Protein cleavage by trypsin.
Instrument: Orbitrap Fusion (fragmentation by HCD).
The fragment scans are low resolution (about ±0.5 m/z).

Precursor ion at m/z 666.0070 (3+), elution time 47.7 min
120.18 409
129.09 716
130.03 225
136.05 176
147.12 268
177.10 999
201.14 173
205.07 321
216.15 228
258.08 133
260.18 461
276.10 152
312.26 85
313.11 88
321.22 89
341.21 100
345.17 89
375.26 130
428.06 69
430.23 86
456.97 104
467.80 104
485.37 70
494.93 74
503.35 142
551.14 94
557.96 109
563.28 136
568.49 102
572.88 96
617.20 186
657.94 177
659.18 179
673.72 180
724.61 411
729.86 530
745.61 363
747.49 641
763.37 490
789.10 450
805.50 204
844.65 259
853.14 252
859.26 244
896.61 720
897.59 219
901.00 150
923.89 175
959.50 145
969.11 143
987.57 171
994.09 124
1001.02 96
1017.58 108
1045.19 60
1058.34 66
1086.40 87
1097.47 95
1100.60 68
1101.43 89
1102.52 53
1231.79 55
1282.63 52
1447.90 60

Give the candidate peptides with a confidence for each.
GFSQESEMLKDQIKDLK (99%)

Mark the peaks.
immonium F: 120.18
y(1)-H2O+: 129.09
y(1)+: 147.12
a(2)+: 177.10
b(2)+: 205.07
y(2)+: 260.18
y(3)+: 375.26
y(7)++: 430.23
y(4)+: 503.35
y(9)++: 551.14
y(12)++: 724.61
b(13)++: 747.49
y(13)++: 789.10
y(14)++: 853.14
y(15)++: 896.61
y(8)+: 987.57
y(9)+: 1100.60
y(10)+: 1231.79
y(12)+: 1447.90

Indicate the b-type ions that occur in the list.
b2 and b13.

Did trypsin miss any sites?
2 (after K10 and K14).

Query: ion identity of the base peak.
You are looking at a(2)+ at m/z 177.10, which corresponds to the first 2 residues (GF), charge 1+, minus CO.

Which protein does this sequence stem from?
LOC100037176 protein (LOC100037176, A2VD69), residues 562 to 578.